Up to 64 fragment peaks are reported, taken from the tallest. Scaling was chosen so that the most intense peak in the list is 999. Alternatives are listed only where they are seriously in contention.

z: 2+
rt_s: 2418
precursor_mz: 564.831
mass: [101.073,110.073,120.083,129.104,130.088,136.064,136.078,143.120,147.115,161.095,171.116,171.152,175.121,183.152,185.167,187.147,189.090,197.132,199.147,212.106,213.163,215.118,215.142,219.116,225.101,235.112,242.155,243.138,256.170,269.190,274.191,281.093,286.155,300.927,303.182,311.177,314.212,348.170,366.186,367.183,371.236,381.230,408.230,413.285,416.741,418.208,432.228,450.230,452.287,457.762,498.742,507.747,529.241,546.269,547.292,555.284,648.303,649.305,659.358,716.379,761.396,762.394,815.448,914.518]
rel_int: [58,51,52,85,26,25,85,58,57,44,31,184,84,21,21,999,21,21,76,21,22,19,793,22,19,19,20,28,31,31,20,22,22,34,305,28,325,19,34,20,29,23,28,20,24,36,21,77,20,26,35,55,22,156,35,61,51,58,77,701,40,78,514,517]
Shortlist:
#1 TIVVGIQDQR 99%
Monoisotopic mass: 1127.6299 Da
Matched intensity: 79%
From protein: Octanoyl-[GcvH]:protein N-octanoyltransferase (lipL, A0A2X0QNN1)
Protein positions: 56-65
Residues the ladder does not order: T1-I2
Fragment matches:
y1	175.12
y2	303.18
y3	418.21
y4	546.27
y5	659.36
y6	716.38
y7	815.45
y7++	408.23
y8	914.52
y8++	457.76
b2	215.14
b3	314.21
b4	413.29
y2-NH3	286.16
y4-NH3	529.24
b2-H2O	197.13
a2	187.15
internal GI-CO	143.12
internal GI	171.12
internal VV-CO	171.15
internal IV-CO	185.17
internal VV	199.15
internal IV	213.16
internal IQ	242.16
internal VVG	256.17
immonium Q	101.07

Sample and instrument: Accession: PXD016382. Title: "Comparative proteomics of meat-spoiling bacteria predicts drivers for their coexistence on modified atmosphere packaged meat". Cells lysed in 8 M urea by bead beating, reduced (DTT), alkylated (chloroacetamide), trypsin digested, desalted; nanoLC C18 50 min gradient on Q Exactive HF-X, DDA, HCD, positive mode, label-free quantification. Recorded for this sample: material: bacterial cells; medium: meat simulation medium; time: exponential growth phase. Digestion of the proteins employed trypsin. Mass spectrometer Q Exactive HF-X, fragmentation HCD.